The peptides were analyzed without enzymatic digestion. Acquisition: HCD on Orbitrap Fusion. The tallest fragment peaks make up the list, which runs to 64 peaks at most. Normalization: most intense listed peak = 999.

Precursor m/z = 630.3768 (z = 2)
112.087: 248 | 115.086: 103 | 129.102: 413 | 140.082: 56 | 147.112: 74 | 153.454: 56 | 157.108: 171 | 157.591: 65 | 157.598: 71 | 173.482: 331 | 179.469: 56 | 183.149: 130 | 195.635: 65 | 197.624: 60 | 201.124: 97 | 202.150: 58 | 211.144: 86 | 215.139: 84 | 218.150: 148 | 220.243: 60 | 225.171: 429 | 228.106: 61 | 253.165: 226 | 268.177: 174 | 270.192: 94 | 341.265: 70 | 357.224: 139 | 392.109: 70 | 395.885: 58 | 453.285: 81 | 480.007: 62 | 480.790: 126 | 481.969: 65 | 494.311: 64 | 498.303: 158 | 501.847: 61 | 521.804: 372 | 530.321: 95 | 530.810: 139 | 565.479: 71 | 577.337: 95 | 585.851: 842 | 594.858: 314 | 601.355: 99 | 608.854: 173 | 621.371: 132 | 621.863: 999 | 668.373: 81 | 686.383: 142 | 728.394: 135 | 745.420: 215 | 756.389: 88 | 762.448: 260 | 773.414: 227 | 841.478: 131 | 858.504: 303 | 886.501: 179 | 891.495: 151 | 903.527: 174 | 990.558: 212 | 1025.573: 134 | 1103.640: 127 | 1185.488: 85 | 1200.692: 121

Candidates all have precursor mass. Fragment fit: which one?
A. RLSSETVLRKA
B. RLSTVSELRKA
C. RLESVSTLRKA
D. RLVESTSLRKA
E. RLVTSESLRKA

Best fit: D

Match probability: 99%
Fragment assignments: 112.087 -> immonium R-17, 201.124 -> y(2)-17, 218.150 -> y(2), 253.165 -> b(2)-17, 270.192 -> b(2), 341.265 -> a(3), 357.224 -> y(3)-17, 498.303 -> b(4), 521.804 -> b(9)^2, 577.337 -> b(10)-17^2, 585.851 -> b(10)^2, 621.371 -> prec-18^2, 621.863 -> prec-17^2, 668.373 -> b(6)-18, 686.383 -> b(6), 745.420 -> y(7)-17, 756.389 -> b(7)-17, 762.448 -> y(7), 773.414 -> b(7), 858.504 -> a(8), 886.501 -> b(8), 891.495 -> y(8), 990.558 -> y(9), 1025.573 -> b(9)-17, 1103.640 -> y(10)